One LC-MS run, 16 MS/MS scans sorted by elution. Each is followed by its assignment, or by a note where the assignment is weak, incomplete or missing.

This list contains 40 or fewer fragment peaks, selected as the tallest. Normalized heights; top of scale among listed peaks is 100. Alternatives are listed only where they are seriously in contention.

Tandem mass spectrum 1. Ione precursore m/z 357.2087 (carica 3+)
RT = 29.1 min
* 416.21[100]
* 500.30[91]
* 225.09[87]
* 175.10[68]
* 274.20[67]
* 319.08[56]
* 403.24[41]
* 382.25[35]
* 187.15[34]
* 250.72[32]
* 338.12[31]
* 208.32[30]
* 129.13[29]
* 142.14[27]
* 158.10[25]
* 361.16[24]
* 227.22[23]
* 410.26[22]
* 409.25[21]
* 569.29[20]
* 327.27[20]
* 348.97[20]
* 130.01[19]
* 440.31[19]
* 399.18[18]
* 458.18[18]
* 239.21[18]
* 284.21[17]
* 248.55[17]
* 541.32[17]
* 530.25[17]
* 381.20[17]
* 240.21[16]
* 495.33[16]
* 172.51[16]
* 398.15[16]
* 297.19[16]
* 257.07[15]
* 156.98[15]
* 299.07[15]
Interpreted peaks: no ion series assigned
ID: unassigned

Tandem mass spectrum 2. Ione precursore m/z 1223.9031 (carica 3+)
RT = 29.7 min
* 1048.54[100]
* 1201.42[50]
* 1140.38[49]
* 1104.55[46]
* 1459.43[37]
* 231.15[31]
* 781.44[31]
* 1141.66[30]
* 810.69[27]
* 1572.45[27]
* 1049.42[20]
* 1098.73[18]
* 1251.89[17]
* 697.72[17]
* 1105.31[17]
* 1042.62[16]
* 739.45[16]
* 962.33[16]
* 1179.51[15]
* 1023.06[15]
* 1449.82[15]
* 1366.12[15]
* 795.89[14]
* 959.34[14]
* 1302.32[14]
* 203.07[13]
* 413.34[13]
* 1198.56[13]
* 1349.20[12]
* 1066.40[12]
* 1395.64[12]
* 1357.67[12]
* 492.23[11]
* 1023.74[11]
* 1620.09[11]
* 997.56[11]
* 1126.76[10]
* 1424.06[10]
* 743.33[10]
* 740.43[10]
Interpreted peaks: no ion series assigned
ID: no confident match

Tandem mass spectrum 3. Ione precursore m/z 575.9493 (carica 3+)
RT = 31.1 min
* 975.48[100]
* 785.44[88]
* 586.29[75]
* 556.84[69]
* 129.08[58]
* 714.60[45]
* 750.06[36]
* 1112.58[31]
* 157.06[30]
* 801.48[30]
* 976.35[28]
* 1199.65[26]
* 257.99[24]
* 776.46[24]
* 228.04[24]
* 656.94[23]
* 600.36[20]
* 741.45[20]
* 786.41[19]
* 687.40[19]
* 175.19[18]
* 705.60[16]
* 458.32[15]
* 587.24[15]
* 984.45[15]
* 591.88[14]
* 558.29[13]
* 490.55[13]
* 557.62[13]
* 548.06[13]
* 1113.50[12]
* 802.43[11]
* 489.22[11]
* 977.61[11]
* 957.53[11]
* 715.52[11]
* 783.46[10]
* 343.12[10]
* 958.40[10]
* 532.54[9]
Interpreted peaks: no ion series assigned
ID: no confident match

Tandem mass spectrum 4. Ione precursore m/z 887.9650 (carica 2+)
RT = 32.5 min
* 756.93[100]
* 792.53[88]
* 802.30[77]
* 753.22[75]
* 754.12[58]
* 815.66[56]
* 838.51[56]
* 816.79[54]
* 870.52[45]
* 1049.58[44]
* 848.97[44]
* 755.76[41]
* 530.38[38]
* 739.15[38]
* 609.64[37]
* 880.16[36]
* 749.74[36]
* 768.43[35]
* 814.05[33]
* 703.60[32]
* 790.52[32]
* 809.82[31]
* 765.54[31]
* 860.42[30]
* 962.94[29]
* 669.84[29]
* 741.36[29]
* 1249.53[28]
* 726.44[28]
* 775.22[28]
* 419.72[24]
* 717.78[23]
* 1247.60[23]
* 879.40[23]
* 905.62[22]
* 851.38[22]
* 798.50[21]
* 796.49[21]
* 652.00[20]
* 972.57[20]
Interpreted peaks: no ion series assigned
ID: unknown

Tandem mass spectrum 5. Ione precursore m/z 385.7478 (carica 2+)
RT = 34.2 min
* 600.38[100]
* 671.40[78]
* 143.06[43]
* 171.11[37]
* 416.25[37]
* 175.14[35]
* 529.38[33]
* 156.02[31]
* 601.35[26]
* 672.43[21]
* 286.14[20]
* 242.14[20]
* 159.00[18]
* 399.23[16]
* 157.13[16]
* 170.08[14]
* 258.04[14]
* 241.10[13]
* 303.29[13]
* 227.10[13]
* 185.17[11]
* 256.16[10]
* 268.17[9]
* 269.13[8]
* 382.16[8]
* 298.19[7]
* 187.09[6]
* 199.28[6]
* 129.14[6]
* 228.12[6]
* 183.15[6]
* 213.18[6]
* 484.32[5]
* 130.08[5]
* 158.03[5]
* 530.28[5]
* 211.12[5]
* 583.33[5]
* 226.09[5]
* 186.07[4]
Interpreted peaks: 143.06 a2 | 171.11 b2 | 175.14 y1 | 242.14 b3 | 286.14 y2-NH3 | 303.29 y2 | 399.23 y3-NH3 | 416.25 y3 | 529.38 y4 | 530.28 y4 isotope | 583.33 y5-NH3 | 600.38 y5 | 601.35 y5 isotope | 671.40 y6 | 672.43 y6 isotope
ID: VAALLQR, probability 95%
Calculated mass: 769.4810 Da
Share of listed intensity explained: 67%

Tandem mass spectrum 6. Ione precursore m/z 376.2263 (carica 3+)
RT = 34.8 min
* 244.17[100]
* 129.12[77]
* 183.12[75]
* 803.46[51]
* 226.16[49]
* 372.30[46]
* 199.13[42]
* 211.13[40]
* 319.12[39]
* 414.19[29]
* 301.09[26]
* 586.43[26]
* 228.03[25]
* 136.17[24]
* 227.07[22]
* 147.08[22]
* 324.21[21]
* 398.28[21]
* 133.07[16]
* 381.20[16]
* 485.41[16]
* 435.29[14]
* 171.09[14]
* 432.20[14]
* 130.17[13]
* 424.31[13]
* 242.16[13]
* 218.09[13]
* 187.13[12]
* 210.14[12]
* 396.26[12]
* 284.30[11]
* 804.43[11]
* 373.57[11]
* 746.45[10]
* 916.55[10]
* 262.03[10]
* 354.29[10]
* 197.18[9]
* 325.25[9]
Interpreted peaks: no ion series assigned
ID: unknown

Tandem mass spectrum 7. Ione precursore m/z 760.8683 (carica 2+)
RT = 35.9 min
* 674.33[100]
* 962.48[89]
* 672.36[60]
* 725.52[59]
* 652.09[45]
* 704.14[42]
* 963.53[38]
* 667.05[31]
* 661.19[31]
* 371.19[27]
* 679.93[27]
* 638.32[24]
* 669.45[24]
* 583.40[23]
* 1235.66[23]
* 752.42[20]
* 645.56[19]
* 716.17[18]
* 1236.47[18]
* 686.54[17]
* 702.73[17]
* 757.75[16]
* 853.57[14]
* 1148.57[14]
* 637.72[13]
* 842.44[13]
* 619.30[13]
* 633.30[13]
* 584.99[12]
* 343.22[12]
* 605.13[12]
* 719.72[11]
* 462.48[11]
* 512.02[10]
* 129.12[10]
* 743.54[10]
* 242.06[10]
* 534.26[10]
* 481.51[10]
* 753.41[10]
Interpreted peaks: 129.12 y1-H2O | 534.26 y5 | 605.13 y6 | 638.32 b7-H2O | 667.05 y13++ | 752.42 y7 | 753.41 y7 isotope | 962.48 y9 | 963.53 y9 isotope | 1148.57 y11 | 1235.66 y12 | 1236.47 y12 isotope
ID: TSPSGEPIFAEGSNK, probability 90%
Calculated mass: 1519.7155 Da
Share of listed intensity explained: 30%

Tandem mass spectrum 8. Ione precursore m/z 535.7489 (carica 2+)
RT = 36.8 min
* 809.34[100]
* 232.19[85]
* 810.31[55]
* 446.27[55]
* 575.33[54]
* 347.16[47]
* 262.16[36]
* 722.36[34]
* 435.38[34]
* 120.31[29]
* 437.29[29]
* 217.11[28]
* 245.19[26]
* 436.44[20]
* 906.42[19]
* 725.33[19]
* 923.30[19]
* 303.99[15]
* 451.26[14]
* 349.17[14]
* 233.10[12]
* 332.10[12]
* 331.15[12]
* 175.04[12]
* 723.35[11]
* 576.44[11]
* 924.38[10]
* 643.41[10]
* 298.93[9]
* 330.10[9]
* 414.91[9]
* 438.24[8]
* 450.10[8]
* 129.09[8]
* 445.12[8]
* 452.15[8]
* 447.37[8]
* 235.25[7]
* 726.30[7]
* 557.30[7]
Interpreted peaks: no ion series assigned
ID: none found

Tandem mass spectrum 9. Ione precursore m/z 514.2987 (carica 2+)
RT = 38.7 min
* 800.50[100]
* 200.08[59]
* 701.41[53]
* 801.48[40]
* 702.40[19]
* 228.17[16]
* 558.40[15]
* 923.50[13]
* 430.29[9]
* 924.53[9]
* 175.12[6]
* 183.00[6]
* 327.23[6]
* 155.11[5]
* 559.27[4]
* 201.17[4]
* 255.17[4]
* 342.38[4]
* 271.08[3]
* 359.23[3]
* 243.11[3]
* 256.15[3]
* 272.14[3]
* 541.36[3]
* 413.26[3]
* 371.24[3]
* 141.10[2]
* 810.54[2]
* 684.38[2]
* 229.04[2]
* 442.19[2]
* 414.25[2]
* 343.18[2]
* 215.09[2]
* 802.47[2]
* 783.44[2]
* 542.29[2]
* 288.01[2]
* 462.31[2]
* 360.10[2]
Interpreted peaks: no ion series assigned
ID: none found

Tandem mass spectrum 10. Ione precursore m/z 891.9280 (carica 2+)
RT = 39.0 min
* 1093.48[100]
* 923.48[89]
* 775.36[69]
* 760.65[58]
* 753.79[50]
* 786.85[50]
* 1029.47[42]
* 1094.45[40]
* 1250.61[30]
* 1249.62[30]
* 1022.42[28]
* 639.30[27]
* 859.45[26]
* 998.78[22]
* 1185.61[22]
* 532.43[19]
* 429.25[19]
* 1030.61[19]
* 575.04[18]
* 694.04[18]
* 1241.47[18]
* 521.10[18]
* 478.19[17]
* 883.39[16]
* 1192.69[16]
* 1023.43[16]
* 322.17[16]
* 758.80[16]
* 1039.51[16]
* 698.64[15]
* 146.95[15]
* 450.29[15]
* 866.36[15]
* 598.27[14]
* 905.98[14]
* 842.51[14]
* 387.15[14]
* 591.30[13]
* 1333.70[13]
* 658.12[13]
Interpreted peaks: no ion series assigned
ID: no confident match

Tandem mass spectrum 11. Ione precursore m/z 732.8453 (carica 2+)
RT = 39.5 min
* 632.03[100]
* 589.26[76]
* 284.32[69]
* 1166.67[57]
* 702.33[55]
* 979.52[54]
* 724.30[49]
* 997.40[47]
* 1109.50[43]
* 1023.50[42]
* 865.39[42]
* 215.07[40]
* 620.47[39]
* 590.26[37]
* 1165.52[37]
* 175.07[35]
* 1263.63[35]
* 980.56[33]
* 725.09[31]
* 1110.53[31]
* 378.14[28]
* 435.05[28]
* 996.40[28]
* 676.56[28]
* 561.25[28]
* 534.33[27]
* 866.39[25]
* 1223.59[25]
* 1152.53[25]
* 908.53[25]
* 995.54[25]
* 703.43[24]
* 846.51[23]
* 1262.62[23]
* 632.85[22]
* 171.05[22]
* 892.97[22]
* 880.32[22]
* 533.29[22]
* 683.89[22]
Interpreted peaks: 175.07 y1 or a2 | 589.26 y5 | 590.26 y5 isotope | 632.03 y11++ | 702.33 y6 | 703.43 y6 isotope | 724.30 parent-H2O++ | 865.39 y7 | 866.39 y7 isotope | 979.52 y8 | 980.56 y8 isotope | 1165.52 y10 | 1262.62 y11
ID: TTPGENYIGGNWR, probability 95%
Calculated mass: 1463.6793 Da
Share of listed intensity explained: 41%

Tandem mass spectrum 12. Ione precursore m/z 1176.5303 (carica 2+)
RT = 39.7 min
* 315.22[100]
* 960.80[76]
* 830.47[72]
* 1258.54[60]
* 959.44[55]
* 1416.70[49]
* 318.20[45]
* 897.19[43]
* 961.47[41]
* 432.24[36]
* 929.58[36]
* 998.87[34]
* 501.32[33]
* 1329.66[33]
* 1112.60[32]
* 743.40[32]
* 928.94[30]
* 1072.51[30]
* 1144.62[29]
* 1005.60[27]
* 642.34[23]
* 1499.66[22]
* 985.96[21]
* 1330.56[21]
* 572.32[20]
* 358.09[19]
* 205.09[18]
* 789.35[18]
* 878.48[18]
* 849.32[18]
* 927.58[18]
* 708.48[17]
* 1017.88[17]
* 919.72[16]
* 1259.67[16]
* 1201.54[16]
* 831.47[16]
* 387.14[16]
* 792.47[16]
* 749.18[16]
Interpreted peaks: no ion series assigned
ID: no peptide assigned

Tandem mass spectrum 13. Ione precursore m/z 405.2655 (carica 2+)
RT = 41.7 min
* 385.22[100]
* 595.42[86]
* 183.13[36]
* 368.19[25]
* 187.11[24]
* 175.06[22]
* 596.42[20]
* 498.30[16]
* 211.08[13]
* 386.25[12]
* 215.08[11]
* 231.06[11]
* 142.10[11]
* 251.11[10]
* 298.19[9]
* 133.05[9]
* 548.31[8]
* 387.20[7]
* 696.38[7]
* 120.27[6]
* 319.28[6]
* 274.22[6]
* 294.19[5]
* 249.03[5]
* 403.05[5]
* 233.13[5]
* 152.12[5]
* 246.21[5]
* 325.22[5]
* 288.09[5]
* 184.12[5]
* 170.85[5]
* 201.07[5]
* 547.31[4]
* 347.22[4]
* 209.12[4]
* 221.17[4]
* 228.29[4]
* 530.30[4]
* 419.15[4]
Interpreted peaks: 175.06 y1 | 187.11 a2 | 215.08 b2 | 288.09 y2 | 294.19 b3-H2O | 298.19 y5++ | 368.19 y3-NH3 | 385.22 y3 | 386.25 y3 isotope | 498.30 y4 | 595.42 y5 | 596.42 y5 isotope | 696.38 y6
ID: LTPLPLR, probability 95%
Calculated mass: 808.5171 Da
Share of listed intensity explained: 64%

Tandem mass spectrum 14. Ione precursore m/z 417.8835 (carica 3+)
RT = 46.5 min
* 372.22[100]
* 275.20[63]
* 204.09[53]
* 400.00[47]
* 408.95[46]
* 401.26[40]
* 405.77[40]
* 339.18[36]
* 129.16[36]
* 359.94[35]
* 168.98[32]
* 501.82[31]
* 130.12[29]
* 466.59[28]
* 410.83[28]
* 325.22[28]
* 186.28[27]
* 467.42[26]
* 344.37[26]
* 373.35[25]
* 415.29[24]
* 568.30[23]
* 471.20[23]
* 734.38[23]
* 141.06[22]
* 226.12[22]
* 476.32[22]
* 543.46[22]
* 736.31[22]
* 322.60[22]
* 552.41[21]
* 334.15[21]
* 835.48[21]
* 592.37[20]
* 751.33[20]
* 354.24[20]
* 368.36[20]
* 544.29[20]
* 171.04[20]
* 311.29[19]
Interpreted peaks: no ion series assigned
ID: no reliable match

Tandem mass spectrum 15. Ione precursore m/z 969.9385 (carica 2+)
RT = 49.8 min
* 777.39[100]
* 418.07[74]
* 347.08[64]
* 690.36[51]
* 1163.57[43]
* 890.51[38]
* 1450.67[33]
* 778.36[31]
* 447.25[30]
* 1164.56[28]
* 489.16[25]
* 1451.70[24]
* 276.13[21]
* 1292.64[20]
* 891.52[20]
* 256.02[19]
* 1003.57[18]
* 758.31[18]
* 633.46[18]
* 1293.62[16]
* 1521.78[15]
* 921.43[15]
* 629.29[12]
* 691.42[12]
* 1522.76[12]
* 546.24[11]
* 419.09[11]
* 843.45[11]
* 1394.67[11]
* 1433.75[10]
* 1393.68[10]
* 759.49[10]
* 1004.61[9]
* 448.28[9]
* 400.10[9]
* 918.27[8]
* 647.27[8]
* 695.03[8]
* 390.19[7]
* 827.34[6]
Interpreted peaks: no ion series assigned
ID: unidentified

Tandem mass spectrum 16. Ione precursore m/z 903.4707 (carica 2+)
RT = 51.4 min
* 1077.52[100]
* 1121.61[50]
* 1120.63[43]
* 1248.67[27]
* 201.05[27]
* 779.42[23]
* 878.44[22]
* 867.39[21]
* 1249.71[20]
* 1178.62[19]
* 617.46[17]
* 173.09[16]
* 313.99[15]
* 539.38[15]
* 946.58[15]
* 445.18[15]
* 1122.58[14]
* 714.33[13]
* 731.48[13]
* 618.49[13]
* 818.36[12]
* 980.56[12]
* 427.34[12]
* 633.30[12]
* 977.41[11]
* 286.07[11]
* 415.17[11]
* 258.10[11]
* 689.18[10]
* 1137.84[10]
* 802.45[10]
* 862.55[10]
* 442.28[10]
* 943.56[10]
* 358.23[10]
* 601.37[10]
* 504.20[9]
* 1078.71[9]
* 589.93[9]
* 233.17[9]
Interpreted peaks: 173.09 a2 | 201.05 b2 | 427.34 b4-H2O | 445.18 b4 | 617.46 y5 | 731.48 y6 | 1120.63 y9 | 1248.67 y11 | 1249.71 y11 isotope
ID: SLEDLGAPEYNPIFLK, probability 90%
Calculated mass: 1804.9247 Da
Share of listed intensity explained: 27%

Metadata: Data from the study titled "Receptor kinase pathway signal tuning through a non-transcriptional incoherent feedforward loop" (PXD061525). Sample origin: Arabidopsis thaliana. Proteolysis: trypsin. Spectrometer: Orbitrap Fusion. Fragment masses are of low resolution, good to about 0.5 m/z.